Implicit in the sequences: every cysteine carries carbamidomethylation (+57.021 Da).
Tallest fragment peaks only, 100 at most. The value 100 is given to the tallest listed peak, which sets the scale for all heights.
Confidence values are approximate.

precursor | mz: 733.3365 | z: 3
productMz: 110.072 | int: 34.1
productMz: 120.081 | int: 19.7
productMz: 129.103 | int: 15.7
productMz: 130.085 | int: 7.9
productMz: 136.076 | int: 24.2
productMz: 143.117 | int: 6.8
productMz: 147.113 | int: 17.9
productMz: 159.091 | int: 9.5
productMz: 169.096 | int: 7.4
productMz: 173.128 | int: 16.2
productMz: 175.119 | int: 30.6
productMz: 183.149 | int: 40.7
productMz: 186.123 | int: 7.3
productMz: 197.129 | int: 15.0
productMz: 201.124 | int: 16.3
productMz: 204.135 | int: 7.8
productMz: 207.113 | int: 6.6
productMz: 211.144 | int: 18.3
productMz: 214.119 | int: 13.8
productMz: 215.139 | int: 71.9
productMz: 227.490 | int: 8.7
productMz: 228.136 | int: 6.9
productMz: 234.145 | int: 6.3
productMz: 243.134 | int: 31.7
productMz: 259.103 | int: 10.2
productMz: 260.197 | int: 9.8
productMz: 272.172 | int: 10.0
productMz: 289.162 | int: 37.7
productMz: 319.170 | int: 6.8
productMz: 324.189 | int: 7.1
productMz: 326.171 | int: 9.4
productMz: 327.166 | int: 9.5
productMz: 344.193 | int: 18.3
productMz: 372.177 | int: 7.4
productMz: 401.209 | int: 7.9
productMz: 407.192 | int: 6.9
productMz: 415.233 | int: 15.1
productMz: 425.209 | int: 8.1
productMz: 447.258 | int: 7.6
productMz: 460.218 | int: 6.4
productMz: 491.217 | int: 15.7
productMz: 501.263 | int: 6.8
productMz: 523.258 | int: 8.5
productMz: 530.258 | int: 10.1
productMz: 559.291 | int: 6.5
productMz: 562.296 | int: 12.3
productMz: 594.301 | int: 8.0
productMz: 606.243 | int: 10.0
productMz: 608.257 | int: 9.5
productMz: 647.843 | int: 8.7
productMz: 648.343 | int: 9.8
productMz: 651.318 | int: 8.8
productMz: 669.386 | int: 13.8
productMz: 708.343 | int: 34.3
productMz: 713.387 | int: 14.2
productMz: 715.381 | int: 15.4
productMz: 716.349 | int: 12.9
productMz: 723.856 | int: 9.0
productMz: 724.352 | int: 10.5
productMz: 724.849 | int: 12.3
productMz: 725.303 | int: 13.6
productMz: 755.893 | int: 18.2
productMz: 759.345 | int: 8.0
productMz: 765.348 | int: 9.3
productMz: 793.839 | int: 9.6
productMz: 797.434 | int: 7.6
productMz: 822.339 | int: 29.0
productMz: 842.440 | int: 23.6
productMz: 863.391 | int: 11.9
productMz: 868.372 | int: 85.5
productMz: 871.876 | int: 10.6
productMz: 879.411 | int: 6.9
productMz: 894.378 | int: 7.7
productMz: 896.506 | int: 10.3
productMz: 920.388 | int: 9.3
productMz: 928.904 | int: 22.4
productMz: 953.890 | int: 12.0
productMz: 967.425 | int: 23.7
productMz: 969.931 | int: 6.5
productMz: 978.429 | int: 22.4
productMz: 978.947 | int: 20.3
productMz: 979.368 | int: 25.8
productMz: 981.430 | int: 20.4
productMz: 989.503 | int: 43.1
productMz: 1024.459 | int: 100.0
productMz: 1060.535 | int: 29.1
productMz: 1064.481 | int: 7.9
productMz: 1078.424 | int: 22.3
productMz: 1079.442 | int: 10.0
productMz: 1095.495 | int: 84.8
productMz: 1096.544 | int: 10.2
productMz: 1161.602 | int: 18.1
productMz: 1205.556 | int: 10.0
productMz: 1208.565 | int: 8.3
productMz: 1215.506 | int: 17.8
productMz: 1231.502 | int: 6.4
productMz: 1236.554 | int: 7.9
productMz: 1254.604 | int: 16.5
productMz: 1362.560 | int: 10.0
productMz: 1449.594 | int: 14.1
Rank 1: EIVNVGHSFHVN(-17.03)FEDSDNR 0.70
Neutral mass: 2196.988 Da
Peak identities:
215.14: a2
289.16: y2
110.07: H immonium
243.13: b2
175.12: y1
822.34: y14++
979.37: y8
928.90: y16++
978.43: y17++
1078.42: y9
120.08: F immonium
1215.51: y10
491.22: y4
1449.59: y12
725.30: y12++
724.85: b13-NH3++ 13C2
871.88: y15++
724.35: b13-NH3++ 13C
1362.56: y11
606.24: y5
793.84: y13++
608.26: y10++
920.39: y16-NH3++
723.86: b13-NH3++
324.19: b3-H2O
969.93: y17-NH3++

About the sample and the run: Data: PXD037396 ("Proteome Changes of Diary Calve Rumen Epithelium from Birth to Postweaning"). Sample from Bos taurus. The protein sample was treated with trypsin for digestion. Instrument: Q Exactive HF, HCD.